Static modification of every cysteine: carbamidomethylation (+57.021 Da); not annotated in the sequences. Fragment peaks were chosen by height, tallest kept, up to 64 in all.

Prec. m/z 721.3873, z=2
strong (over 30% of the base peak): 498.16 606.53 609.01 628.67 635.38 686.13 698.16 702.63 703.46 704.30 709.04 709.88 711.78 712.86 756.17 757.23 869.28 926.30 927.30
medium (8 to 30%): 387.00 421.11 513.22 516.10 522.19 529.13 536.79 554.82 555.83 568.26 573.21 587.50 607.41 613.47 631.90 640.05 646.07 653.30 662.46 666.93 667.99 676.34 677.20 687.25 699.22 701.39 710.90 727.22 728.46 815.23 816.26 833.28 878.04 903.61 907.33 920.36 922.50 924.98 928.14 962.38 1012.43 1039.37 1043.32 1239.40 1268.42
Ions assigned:
y3: 421.11
b5-H2O: 498.16
b5: 516.10
y4: 522.19
b6: 573.21
y5: 609.01
y11(2+): 628.67
b7: 686.13
b7+i: 687.25
y6: 756.17
y6+i: 757.23
b8-H2O: 815.23
b8: 833.28
y7: 869.28
b9: 920.36
y8: 926.30
y8+i: 927.30
y9: 1039.37
Rank 1: SVSELGIFSTFVR
Match probability: 99%
Elemental formula: C66H104N16O20
Monoisotopic mass: 1440.7613 Da
Mass error: -0.9 ppm
Intensity explained: 39%
Bonds covered: 8 of 12
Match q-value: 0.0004
Measured neutral mass: 1440.760 Da
Order taken from the database: S1-V2, S3-E4, F11-R13

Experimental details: Sample organism: Ceratopteris richardii. The sample: run type: fraction series; material: frond extract; extract: native extract, size exclusion chromatography. The proteins underwent trypsin digestion. The experiment used Orbitrap Fusion as its mass spectrometer. Fragment tolerance: 0.5 m/z.